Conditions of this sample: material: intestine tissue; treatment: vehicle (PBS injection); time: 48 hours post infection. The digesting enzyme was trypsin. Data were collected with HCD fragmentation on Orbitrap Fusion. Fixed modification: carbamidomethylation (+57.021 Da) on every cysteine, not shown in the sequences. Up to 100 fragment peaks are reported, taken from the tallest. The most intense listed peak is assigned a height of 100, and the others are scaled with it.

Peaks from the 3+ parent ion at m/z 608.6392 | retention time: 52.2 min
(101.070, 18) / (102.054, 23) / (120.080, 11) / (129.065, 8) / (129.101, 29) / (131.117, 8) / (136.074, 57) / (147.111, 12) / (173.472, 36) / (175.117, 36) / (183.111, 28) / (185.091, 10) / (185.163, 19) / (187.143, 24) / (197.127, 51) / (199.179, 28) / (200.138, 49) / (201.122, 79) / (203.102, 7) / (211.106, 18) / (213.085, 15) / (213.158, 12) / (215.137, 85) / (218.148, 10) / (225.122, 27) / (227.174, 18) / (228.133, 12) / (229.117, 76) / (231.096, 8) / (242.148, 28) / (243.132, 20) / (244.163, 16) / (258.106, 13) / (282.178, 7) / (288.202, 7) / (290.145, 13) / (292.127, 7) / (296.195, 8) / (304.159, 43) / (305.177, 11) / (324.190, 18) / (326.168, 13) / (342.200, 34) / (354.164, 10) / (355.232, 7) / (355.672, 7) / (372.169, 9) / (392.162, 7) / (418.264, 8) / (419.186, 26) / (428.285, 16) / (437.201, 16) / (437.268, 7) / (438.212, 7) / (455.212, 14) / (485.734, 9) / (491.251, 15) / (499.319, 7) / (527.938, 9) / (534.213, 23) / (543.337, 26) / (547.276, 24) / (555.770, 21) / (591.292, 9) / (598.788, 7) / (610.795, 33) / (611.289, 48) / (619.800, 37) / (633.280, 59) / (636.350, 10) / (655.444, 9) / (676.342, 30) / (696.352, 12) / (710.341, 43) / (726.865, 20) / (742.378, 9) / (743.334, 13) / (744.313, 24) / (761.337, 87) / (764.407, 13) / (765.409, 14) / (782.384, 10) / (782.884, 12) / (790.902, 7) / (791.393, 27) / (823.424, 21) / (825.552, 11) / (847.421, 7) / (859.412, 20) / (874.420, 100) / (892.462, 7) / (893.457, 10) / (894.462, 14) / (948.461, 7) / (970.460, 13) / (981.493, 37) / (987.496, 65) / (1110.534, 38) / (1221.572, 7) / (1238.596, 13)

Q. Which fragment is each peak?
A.
y1 +R: 175.117
y2 +D: 290.145
y3 +E: 419.186
y4 +K: 547.276
y5 +Y: 710.341
y5^2: 355.672
y6 +I: 823.424
y7 +A: 894.462
y8 +S: 981.493
y8^2: 491.251
y9 +E: 1110.534
y9^2: 555.770
y10 +Q: 1238.596
y10^2: 619.800
y11^2 +L: 676.342
y12^2 +T: 726.865
y13^2 +E: 791.393
b2 +EL: 243.132
y10-NH3: 1221.572
y10-H2O^2: 610.795
y10-NH3^2: 611.289
y13-H2O^2: 782.384
b2-H2O: 225.122
b3-H2O: 354.164
b4-H2O: 455.212
b6-H2O: 696.352
a1: 102.054
a2: 215.137
immonium Q: 101.070
immonium Y: 136.074
y13-H2O^2+i: 782.884

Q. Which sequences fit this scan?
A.
1) ELETLQESAIYKEDR | 99%

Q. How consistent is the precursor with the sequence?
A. The calculated m/z is 608.6389, so the error is +0.5 ppm.